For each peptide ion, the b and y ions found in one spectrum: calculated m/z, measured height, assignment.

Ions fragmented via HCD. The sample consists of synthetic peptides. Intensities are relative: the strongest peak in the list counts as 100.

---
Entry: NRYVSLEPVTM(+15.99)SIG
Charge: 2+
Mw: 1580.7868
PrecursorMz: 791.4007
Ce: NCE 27
x: [189.123, 271.151, 276.155, 423.191, 431.725, 434.215, 480.251, 524.238, 529.785, 533.283, 580.309, 620.315, 653.827, 697.343, 720.360, 733.399, 849.402, 862.442, 959.495, 1049.518, 1058.563, 1159.611, 1306.646, 1393.678]
intensity: [4.0, 3.0, 3.0, 4.0, 2.0, 2.0, 4.0, 9.0, 3.0, 16.0, 8.0, 4.0, 5.0, 9.0, 26.0, 20.0, 3.0, 100.0, 2.0, 1.0, 44.0, 13.0, 7.0, 5.0]
label: ["y2+", "b2+", "y3+", "y4+", "b7++", "b3+", "b8++", "y5+", "b9++", "b4+", "b10++", "b5+", "b11++", "b12++", "y7+", "b6+", "y8+", "b7+", "b8+", "y10+", "b9+", "b10+", "b11+", "b12+"]

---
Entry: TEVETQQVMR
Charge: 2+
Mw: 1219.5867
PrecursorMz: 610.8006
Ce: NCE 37
x: [175.119, 231.098, 306.159, 330.166, 405.228, 446.221, 533.286, 661.345, 762.393, 891.435, 990.504]
intensity: [42.0, 100.0, 9.0, 12.0, 13.0, 6.0, 17.0, 21.0, 69.0, 64.0, 70.0]
label: ["y1+", "b2+", "y2+", "b3+", "y3+", "y7++", "y4+", "y5+", "y6+", "y7+", "y8+"]

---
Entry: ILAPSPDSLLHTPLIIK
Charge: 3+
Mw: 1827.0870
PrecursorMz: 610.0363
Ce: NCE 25
x: [147.113, 227.175, 260.197, 298.213, 567.866, 583.418, 671.872, 673.906, 684.465, 717.422, 728.414, 765.948, 801.467, 821.524, 858.009, 934.608]
intensity: [2.0, 66.0, 3.0, 22.0, 2.0, 3.0, 2.0, 21.0, 3.0, 11.0, 1.0, 100.0, 97.0, 4.0, 10.0, 1.0]
label: ["y1+", "b2+", "y2+", "b3+", "y10++", "y5+", "b13++", "y12++", "y6+", "y13++", "b14++", "y14++", "y15++", "y7+", "y16++", "y8+"]

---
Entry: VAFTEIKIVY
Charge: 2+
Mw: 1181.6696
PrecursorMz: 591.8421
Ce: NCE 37
x: [171.113, 182.081, 281.150, 318.181, 394.234, 395.229, 419.229, 433.255, 522.329, 548.271, 635.413, 661.356, 764.455, 789.451, 865.503, 902.535, 1001.603, 1012.571]
intensity: [100.0, 95.0, 24.0, 14.0, 3.0, 2.0, 8.0, 2.0, 34.0, 26.0, 18.0, 20.0, 11.0, 11.0, 11.0, 36.0, 3.0, 2.0]
label: ["b2+", "y1+", "y2+", "b3+", "y3+", "b7++", "b4+", "y7++", "y4+", "b5+", "y5+", "b6+", "y6+", "b7+", "y7+", "b8+", "b9+", "y8+"]

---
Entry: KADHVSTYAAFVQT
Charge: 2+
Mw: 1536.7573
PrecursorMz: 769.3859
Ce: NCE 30
x: [120.066, 248.124, 347.193, 452.225, 487.241, 494.261, 522.759, 551.294, 565.298, 596.293, 638.326, 645.828, 709.857, 739.373, 902.437, 973.474, 1044.511, 1191.579, 1290.648]
intensity: [6.0, 46.0, 11.0, 9.0, 36.0, 3.0, 100.0, 20.0, 3.0, 66.0, 5.0, 22.0, 6.0, 8.0, 13.0, 24.0, 74.0, 71.0, 55.0]
label: ["y1+", "y2+", "y3+", "b4+", "b9++", "y4+", "b10++", "b5+", "y5+", "b11++", "b6+", "b12++", "b13++", "b7+", "b8+", "b9+", "b10+", "b11+", "b12+"]

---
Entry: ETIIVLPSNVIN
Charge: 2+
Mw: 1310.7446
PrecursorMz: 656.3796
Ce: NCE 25
x: [133.061, 231.098, 246.145, 344.182, 457.266, 556.334, 643.341, 669.418, 756.425, 766.471, 855.493, 967.546, 1066.614, 1179.698]
intensity: [31.0, 2.0, 30.0, 21.0, 32.0, 54.0, 100.0, 29.0, 48.0, 2.0, 7.0, 23.0, 49.0, 5.0]
label: ["y1+", "b2+", "y2+", "b3+", "b4+", "b5+", "y6+", "b6+", "y7+", "b7+", "y8+", "b9+", "b10+", "b11+"]

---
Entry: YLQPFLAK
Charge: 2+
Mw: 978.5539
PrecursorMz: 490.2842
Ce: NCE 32
x: [147.113, 218.150, 277.155, 331.234, 405.213, 478.302, 575.355, 703.414, 816.498]
intensity: [10.0, 23.0, 23.0, 22.0, 6.0, 16.0, 100.0, 16.0, 13.0]
label: ["y1+", "y2+", "b2+", "y3+", "b3+", "y4+", "y5+", "y6+", "y7+"]

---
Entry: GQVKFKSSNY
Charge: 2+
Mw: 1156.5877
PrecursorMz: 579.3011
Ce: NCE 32
x: [182.081, 186.087, 285.156, 296.124, 383.156, 388.227, 413.251, 431.743, 437.227, 470.188, 486.761, 488.764, 550.790, 560.319, 598.283, 688.414, 745.352, 775.446, 862.478, 873.446, 972.515, 976.521]
intensity: [16.0, 100.0, 17.0, 8.0, 2.0, 1.0, 2.0, 3.0, 3.0, 2.0, 9.0, 7.0, 2.0, 11.0, 15.0, 6.0, 38.0, 5.0, 7.0, 48.0, 26.0, 3.0]
label: ["y1+", "b2+", "b3+", "y2+", "y3+", "b7++", "b4+", "b8++", "y7++", "y4+", "y8++", "b9++", "y9++", "b5+", "y5+", "b6+", "y6+", "b7+", "b8+", "y7+", "y8+", "b9+"]

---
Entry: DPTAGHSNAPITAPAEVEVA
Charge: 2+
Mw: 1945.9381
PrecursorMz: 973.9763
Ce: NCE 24
x: [189.123, 318.166, 617.297, 665.823, 701.341, 714.367, 765.863, 785.404, 815.397, 851.364, 879.918, 929.453, 1061.501, 1096.589, 1162.549, 1233.586]
intensity: [5.0, 5.0, 10.0, 5.0, 15.0, 70.0, 50.0, 15.0, 50.0, 40.0, 80.0, 55.0, 35.0, 10.0, 20.0, 100.0]
label: ["y2+", "y3+", "b13++", "b14++", "b15++", "y7+", "b16++", "y8+", "b17++", "b9+", "b18++", "b19++", "b11+", "y11+", "b12+", "b13+"]

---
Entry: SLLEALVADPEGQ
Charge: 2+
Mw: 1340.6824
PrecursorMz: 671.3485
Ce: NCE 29
x: [147.076, 201.123, 204.098, 314.207, 333.140, 430.193, 443.250, 514.287, 545.220, 616.257, 627.371, 715.326, 726.440, 797.477, 828.410, 899.447, 912.504]
intensity: [19.0, 14.0, 29.0, 9.0, 2.0, 100.0, 8.0, 25.0, 30.0, 17.0, 25.0, 20.0, 12.0, 4.0, 6.0, 3.0, 4.0]
label: ["y1+", "b2+", "y2+", "b3+", "y3+", "y4+", "b4+", "b5+", "y5+", "y6+", "b6+", "y7+", "b7+", "b8+", "y8+", "y9+", "b9+"]

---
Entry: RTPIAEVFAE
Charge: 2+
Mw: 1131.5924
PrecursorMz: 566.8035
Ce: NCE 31
x: [148.060, 219.098, 258.156, 270.169, 334.690, 366.166, 384.224, 457.758, 465.234, 468.293, 493.277, 539.330, 668.373, 767.441, 914.509, 985.547]
intensity: [42.0, 49.0, 2.0, 2.0, 12.0, 12.0, 21.0, 6.0, 1.0, 7.0, 1.0, 8.0, 68.0, 100.0, 61.0, 20.0]
label: ["y1+", "y2+", "b2+", "b5++", "b6++", "y3+", "b7++", "b8++", "y4+", "b4+", "b9++", "b5+", "b6+", "b7+", "b8+", "b9+"]

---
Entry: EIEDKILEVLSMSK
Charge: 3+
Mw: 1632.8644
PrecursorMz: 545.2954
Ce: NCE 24
x: [147.113, 226.612, 234.145, 243.134, 283.154, 332.689, 365.185, 397.210, 452.217, 453.752, 565.301, 574.341, 615.298, 631.855, 664.370, 696.376, 728.383, 744.387, 752.918, 793.412, 906.496, 970.509]
intensity: [7.0, 2.0, 10.0, 15.0, 16.0, 15.0, 12.0, 3.0, 83.0, 8.0, 100.0, 8.0, 2.0, 23.0, 66.0, 79.0, 13.0, 3.0, 3.0, 55.0, 15.0, 4.0]
label: ["y1+", "y4++", "y2+", "b2+", "y5++", "y6++", "y3+", "y7++", "y4+", "y8++", "y5+", "y10++", "b5+", "y11++", "y6+", "y12++", "b6+", "b13++", "y13++", "y7+", "y8+", "b8+"]